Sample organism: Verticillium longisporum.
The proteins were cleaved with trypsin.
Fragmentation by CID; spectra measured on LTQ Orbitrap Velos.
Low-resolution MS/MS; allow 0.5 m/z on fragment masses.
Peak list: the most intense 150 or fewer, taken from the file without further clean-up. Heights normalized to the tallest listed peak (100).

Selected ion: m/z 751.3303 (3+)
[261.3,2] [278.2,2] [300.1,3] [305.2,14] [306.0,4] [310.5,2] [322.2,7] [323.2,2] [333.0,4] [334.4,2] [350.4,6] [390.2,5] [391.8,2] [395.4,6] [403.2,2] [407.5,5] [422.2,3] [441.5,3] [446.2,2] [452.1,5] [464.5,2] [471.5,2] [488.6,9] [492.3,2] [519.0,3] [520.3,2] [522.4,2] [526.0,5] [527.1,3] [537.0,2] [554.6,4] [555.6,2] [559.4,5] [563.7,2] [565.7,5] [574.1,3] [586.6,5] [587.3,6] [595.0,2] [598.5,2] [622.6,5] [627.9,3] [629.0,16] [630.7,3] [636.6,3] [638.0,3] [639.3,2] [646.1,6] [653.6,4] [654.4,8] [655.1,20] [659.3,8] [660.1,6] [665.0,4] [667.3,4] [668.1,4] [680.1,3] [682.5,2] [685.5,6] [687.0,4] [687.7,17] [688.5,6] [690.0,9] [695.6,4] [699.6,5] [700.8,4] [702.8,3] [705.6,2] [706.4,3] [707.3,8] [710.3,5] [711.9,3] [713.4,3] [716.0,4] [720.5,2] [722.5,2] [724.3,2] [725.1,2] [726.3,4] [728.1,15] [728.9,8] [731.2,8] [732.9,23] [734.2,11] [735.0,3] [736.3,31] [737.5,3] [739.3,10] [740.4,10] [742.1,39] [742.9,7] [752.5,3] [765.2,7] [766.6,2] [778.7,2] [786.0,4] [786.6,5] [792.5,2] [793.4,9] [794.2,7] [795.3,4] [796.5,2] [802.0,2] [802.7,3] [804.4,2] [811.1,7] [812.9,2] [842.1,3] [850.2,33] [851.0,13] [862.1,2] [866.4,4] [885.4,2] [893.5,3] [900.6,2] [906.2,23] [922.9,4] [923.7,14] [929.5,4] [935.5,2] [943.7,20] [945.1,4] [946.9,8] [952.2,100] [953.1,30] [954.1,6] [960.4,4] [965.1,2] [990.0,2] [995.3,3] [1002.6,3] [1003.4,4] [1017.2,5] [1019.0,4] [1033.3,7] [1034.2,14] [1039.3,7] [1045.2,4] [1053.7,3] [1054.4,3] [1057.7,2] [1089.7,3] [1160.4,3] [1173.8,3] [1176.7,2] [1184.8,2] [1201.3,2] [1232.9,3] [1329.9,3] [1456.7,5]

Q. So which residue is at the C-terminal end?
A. R, that is, arginine.

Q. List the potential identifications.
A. WYGFLDYGDVMHTYDVDR, 0.99

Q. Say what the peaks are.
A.
322.2 → a2
734.2 → b12-18^2+ or b12-17^2+
736.3 → y12^2+
793.4 → y13^2+ or b13^2+
850.2 → y14^2+
923.7 → y15^2+ or b15-18^2+
952.2 → y16^2+
1002.6 → b8

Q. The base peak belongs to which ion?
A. m/z 952.2 = y16^2+; the last 16 residues (GFLDYGDVMHTYDVDR), charge 2+.